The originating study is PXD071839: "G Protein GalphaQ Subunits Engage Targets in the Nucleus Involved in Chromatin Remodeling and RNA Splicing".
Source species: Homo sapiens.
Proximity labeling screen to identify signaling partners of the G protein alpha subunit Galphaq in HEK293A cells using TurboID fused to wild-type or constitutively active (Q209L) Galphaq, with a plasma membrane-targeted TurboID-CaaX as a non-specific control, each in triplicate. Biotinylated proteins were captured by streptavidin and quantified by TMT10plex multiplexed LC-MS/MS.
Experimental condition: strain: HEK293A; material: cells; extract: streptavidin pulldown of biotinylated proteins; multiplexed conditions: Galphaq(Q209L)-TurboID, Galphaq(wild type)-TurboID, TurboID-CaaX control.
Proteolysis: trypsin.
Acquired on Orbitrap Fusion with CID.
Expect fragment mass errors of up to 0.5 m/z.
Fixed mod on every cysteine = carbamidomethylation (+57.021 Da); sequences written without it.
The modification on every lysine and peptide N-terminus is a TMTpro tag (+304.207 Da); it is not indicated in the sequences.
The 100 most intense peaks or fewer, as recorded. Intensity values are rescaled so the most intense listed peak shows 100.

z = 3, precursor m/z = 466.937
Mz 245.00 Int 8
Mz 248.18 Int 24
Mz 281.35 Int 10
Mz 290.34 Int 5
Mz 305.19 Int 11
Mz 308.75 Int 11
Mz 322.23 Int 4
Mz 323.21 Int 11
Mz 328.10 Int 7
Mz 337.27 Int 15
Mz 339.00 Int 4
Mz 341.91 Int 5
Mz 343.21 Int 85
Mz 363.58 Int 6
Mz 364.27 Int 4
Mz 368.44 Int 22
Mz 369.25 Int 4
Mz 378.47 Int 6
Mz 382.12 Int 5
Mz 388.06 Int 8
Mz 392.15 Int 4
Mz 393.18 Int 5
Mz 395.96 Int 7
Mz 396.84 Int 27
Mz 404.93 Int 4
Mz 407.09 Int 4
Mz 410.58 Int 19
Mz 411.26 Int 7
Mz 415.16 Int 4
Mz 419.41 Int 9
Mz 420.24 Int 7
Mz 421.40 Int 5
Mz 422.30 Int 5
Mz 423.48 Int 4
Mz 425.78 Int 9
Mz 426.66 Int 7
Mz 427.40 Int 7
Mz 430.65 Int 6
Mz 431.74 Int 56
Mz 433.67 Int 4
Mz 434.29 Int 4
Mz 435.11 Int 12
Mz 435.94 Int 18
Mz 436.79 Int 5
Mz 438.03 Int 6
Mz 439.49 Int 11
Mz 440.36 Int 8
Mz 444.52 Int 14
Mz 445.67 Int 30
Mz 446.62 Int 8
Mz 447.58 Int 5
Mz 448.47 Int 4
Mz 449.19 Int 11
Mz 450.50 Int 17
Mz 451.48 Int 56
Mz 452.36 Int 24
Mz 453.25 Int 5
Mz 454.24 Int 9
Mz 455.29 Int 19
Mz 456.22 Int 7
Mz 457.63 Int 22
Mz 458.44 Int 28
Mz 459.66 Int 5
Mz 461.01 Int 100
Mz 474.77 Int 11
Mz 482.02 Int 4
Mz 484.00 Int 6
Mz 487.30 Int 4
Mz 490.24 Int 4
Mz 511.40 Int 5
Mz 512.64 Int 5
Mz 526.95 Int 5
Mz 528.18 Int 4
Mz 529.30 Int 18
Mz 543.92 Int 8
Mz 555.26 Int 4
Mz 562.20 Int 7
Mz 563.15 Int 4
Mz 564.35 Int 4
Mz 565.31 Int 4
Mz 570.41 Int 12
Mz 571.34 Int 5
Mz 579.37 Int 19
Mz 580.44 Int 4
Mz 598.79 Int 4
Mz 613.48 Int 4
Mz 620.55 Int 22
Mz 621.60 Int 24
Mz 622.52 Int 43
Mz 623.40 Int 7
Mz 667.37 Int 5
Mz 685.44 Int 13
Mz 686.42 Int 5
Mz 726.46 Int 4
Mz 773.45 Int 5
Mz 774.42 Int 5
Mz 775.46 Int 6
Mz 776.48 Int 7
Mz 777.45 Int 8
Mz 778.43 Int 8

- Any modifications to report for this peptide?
  Nope.

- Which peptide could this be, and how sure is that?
  SHSGFQK
Match probability: 0.90

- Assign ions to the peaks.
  [(461.01, "parent-H2O^3"), (451.48, "y1"), (579.37, "y2"), (410.58, "b5^2"), (529.30, "b2"), (435.94, "y5^2"), (337.27, "b4^2"), (474.77, "b6^2"), (308.75, "b3^2"), (726.46, "y3"), (580.44, "y2 13C")]

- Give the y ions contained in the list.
  y1, y2, y3 and y5.

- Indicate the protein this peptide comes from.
  Origin recognition complex subunit 3 (ORC3, Q9UBD5), residues 80 to 86.

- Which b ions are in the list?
  b2, b3, b4, b5 and b6.

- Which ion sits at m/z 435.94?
  m/z: 435.94 | Ion: y5^2 | Description: the last 5 residues (SGFQK), charge 2+